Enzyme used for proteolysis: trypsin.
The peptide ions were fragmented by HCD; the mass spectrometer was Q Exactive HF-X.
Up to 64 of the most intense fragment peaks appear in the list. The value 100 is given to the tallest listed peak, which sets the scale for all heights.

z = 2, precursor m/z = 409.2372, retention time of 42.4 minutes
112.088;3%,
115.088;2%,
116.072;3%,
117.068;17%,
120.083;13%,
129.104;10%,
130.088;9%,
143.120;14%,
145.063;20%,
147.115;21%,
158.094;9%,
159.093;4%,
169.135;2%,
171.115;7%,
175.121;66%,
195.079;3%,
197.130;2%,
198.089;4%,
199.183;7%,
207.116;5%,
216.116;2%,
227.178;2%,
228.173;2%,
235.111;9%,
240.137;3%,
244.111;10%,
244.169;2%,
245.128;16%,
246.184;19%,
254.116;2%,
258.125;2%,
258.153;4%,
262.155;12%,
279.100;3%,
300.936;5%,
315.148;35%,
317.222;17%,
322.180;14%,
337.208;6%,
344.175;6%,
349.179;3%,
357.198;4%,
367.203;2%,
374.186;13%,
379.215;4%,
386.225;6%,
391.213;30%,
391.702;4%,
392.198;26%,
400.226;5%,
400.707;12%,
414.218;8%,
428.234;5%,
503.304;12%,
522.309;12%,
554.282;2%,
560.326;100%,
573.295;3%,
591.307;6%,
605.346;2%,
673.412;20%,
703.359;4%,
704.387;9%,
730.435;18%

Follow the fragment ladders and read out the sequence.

The precursor has m/z 409.2372 and charge 2+, which gives a neutral mass of 816.460 Da.

Reading from the C-terminal end, the y series starts at water plus a proton (19.018):
y1 147.115: +128.097 = K
y2 246.184: +99.069 = V
y3 317.222: +71.038 = A
y4 503.304: +186.082 = W
y5 560.326: +57.022 = G
y6 673.412: +113.086 = L/I
y7 730.435: +57.023 = G
From: last y ion; to: whole peptide (MH+); difference: 87.03 = S

The peptide comes out as SGIGWAVK, calculated mass 816.449 Da. The steps do not tell L from I, so the letters chosen there are not shown by the ladders.

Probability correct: 99%
Identified fragments:
| m/z | ion |
|---|---|
| 147.115 | y1 |
| 246.184 | y2 |
| 317.222 | y3 |
| 503.304 | y4 |
| 560.326 | y5 |
| 673.412 | y6 |
| 337.208 | y6(2+) |
| 730.435 | y7 |
| 145.063 | b2 |
| 129.104 | y1-H2O |
| 130.088 | y1-NH3 |
| 228.173 | y2-H2O |
| 240.137 | b3-H2O |
| 554.282 | b6-H2O |
| 117.068 | a2 |
| 315.148 | GWA internal |
| 357.198 | IGW internal |
| 414.218 | GIGW internal |
| 428.234 | IGWA internal |
| 159.093 | imm. W |